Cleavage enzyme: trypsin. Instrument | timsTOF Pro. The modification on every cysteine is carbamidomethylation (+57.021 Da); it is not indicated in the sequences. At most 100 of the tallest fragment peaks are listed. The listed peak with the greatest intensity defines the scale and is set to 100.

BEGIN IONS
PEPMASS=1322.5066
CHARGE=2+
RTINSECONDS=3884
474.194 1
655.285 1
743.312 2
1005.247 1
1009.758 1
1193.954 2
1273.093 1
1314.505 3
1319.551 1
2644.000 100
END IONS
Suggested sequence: CVVDDGDFECICPDGYSGQYCK
Reliability: tentative
Observed mass: 2642.999 Da
What each peak is: b(4) at 474.194, y(5) at 655.285, precursor at 2644.000